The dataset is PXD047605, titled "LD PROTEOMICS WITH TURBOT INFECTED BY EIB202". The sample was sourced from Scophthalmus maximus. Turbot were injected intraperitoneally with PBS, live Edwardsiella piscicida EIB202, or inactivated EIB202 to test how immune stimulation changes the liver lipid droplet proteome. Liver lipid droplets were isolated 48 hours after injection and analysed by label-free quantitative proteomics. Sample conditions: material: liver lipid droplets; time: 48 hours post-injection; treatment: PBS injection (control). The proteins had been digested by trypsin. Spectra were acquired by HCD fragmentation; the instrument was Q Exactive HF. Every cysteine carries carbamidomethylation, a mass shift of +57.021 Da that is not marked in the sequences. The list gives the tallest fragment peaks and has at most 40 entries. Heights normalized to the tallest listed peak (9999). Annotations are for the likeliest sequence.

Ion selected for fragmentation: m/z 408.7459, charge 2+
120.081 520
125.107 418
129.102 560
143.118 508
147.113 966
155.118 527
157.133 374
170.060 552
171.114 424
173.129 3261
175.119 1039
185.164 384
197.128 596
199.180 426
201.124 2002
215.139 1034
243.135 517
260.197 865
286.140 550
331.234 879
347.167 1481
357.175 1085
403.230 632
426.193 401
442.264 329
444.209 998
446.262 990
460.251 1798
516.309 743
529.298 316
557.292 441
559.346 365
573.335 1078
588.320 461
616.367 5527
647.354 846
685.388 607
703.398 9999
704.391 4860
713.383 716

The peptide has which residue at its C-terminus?
The residue is lysine (K).

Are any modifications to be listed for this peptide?
The answer is no.

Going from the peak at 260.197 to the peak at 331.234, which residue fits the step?
They sit 71.037 apart, and that matches alanine (A) (residue mass 71.037).

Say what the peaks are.
- y7, 703.398
- y6, 616.367
- a2, 173.129
- b2, 201.124
- int GIDA, 357.175
- y4, 446.262
- y1, 147.113
- y3, 331.234
- y2, 260.197
- y7-H2O, 685.388
- y1-H2O, 129.102
- int GID, 286.140
- int GI-CO, 143.118
- b6, 557.292
- int GI, 171.114
- y5, 559.346
- a6, 529.298

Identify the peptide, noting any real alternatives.
LSGIDALK, high, 99%

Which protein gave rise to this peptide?
T-complex protein 1 subunit epsilon (CCT5, A0A8D3DU97), residues 50 to 57 (not unique: other genes encoding it, 1).

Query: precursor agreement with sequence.
Error in ppm: +2.4 (calculated m/z 408.7449).

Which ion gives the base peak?
m/z 703.398 is y7: the last 7 residues (SGIDALK), charge 1+.

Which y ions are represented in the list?
y1, y2, y3, y4, y5, y6 and y7.